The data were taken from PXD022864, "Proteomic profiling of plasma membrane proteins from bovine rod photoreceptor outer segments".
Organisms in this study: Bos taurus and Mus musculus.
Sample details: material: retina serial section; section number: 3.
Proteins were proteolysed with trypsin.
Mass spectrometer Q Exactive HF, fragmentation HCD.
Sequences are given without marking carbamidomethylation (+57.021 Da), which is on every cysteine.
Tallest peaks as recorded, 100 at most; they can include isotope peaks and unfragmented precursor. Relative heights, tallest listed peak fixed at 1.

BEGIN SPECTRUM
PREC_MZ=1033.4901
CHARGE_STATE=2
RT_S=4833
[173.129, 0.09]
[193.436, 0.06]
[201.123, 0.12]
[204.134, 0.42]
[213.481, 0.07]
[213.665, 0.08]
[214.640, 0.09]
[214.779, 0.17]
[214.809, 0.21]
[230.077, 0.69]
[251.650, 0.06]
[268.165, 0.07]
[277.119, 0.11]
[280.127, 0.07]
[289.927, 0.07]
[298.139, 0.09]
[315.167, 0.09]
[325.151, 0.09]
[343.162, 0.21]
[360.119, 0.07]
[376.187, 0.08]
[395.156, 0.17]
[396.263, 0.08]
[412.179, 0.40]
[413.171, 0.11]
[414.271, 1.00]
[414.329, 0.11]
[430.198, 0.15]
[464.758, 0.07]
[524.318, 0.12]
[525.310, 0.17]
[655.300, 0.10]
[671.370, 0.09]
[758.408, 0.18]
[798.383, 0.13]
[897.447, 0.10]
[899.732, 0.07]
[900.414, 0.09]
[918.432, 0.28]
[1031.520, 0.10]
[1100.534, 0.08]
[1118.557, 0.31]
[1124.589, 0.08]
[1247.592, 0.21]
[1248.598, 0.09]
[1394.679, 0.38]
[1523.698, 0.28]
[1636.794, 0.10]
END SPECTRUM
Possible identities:
* DNLSLEFESLCSEQPIGK - secure
Mods: only the fixed ones
Monoisotopic mass: 2064.9674 Da
Precursor mass error: -0.8 ppm
Matched intensity: 76%
Bond coverage: 13 of 17
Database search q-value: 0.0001
From protein: Rhodopsin kinase GRK1 (Grk1, Q9WVL4)
Residues: 52-69
Observed mass: 2064.966 Da
Order not shown by the fragments: D1-N2, E13-Q14, P15-I16, G17-K18
Fragment assignments: 204.134 y2 +GK, 414.271 y4 +PI, 671.370 y6 +EQ, 758.408 y7 +S, 918.432 y8 +C, 1031.520 y9 +L, 1118.557 y10 +S, 1247.592 y11 +E, 1394.679 y12 +F, 1523.698 y13 +E, 1636.794 y14 +L, 230.077 b2 +DN, 343.162 b3 +L, 430.198 b4 +S, 396.263 y4-H2O, 525.310 y5-NH3, 900.414 y8-H2O, 1100.534 y10-H2O, 325.151 b3-H2O, 412.179 b4-H2O, 413.171 b4-NH3, 655.300 b6-NH3, 315.167 a3, 173.129 LS-CO internal, 201.123 LS internal, 268.165 PIG internal, 277.119 EF internal, 1248.598 y11 iso1